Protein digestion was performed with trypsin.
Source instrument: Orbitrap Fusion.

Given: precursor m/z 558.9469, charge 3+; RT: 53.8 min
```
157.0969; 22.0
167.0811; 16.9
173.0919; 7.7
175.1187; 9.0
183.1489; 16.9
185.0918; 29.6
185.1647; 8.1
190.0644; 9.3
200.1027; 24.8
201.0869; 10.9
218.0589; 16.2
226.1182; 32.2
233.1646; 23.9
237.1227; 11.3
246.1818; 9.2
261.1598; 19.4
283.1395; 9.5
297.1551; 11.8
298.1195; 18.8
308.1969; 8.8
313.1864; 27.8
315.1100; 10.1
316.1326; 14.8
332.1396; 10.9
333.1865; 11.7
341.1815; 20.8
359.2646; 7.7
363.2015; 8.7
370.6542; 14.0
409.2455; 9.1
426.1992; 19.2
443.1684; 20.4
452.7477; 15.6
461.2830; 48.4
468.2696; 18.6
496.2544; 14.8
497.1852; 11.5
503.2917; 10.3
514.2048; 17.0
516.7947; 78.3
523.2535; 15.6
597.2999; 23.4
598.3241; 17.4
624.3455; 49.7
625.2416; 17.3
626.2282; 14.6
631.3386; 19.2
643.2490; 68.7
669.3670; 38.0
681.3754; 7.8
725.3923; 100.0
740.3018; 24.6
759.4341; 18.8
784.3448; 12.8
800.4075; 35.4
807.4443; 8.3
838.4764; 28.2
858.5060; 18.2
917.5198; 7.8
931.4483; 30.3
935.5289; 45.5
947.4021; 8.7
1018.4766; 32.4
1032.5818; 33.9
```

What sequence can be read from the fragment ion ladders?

The precursor has m/z 558.9469 and charge 3+, which gives a neutral mass of 1673.819 Da.

In the y series, reading runs from the C-terminus and begins at water plus a proton (19.018):
y? 461.2830: +442.2652 = residues left unassigned
y? 624.3455: +163.0625 = Y
y? 725.3923: +101.0468 = T
y? 838.4764: +113.0841 = L/I
y? 935.5289: +97.0525 = P
y? 1032.5818: +97.0529 = P
Gap from the last y ion to MH+: 642.24 = residues left unassigned

b series, reading in from the N-terminus, initial value a proton (1.007):
b2 218.0589: +217.0516 = possibly C(+57.02) + G (order not shown)
b3 315.1100: +97.0511 = P
b4 443.1684: +128.0584 = Q
b5 514.2048: +71.0364 = A
b6 643.2490: +129.0442 = E
b7 740.3018: +97.0528 = P

So far the sequence reads <gap 217.0516>PQAEPPLTY<gap 442.2652>, with masses in place of the unread parts. I and L are not distinguished.

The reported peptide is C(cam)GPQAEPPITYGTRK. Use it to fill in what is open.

C(cam)G weighs 217.052, for the gap of 217.0516.
GTRK weighs 442.265, for the gap of 442.2652.
Its calculated mass is 1673.820 Da, and the precursor gives 1673.819.

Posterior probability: 99%
Fragment annotation: 461.2830 y4, 624.3455 y5, 725.3923 y6, 363.2015 y6²⁺, 838.4764 y7, 935.5289 y8, 468.2696 y8²⁺, 1032.5818 y9, 516.7947 y9²⁺, 218.0589 b2, 315.1100 b3, 443.1684 b4, 514.2048 b5, 643.2490 b6, 740.3018 b7, 917.5198 y8-H2O, 497.1852 b5-NH3, 625.2416 b6-H2O, 626.2282 b6-NH3, 190.0644 a2, 173.0919 int. AE-CO, 200.1027 int. QA, 201.0869 int. AE, 226.1182 int. PQ, 283.1395 int. GPQ, 297.1551 int. PQA, 308.1969 int. PPI, 409.2455 int. PPIT, 426.1992 int. PQAE, 523.2535 int. PQAEP